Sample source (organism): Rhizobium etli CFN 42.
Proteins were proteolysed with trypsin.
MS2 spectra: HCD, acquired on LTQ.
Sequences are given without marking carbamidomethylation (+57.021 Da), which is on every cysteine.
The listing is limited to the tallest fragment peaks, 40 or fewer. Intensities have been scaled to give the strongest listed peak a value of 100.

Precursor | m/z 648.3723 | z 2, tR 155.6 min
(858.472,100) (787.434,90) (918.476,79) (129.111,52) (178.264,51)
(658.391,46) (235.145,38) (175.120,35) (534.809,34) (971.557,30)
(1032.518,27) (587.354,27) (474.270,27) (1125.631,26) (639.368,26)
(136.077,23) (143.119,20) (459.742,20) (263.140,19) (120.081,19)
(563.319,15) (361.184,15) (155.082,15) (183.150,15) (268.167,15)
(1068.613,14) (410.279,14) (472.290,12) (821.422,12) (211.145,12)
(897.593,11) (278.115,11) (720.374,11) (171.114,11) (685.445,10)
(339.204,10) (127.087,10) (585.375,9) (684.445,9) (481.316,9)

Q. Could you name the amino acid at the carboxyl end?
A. Arginine, symbol R.

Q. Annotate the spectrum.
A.
y1 +R 175.120
y3 +AD 361.184
y4 +L 474.270
y5 +I 587.354
y6 +A 658.391
y7 +E 787.434
y8 +A 858.472
y9 +L 971.557
y10 +P 1068.613
y10 2+ 534.809
y11 +G 1125.631
y11 2+ 563.319
b2 +GL 171.114
a2 143.119
prec-H2O 2+ 639.368
GP-CO internal 127.087
GP internal 155.082
PL-CO internal 183.150
PL internal 211.145
LGP internal 268.167
GPLA internal 339.204

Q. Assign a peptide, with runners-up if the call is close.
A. GLGPLAEAILADR [firm]

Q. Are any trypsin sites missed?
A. Zero missed sites.

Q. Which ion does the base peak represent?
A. That's y8 at m/z 858.472, in other words the last 8 residues (AEAILADR), charge 1+.

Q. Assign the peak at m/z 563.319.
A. m/z 563.319 is labelled y11 2+, which refers to the last 11 residues (GPLAEAILADR), charge 2+.

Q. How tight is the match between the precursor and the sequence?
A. Against the calculated m/z of 648.3695, the error is +4.3 ppm.